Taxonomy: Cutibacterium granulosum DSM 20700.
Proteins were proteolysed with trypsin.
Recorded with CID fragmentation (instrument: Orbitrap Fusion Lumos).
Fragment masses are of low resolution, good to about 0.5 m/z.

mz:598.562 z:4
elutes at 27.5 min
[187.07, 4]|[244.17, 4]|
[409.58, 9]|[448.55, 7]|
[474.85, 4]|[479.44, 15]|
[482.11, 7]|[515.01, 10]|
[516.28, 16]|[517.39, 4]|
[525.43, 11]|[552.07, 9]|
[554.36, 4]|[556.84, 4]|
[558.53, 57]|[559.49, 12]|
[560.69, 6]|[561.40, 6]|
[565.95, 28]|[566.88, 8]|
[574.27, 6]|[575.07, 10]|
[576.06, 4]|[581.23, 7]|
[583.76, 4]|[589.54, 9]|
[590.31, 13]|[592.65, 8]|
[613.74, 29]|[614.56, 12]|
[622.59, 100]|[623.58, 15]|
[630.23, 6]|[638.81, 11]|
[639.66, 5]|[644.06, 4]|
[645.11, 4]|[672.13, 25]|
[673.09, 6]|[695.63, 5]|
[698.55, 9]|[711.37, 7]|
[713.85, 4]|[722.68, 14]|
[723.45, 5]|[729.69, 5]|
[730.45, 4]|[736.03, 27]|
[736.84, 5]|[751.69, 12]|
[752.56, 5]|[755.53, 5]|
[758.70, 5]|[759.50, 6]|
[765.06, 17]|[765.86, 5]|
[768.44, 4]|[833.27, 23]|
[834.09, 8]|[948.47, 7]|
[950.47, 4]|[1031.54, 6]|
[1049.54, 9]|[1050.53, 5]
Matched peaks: 479.44 is y8++ | 515.01 is y9++ +A | 558.53 is y10++ +S | 622.59 is y11++ +Q | 672.13 is y12++ +V | 722.68 is y13++ +T | 736.03 is y19+++ | 765.06 is y20+++ +S | 187.07 is b2+ +VS | 948.47 is b8+ | 474.85 is b8++ | 1049.54 is b9+ +T | 525.43 is b9++ | 575.07 is b10++ +V | 638.81 is b11++ +Q | 1031.54 is b9-H2O+ | 565.95 is b10-H2O++ | 1050.53 is b9+ M+1
Assignment: VSIYHC[Carbamidomethyl]GMTVQSAPHLGHIRK
Posterior probability: 99%
Modifications: carbamidomethylation on C6
Cleavages seen: 8 of 20
Species: Cutibacterium granulosum
Measured neutral mass: 2390.219 Da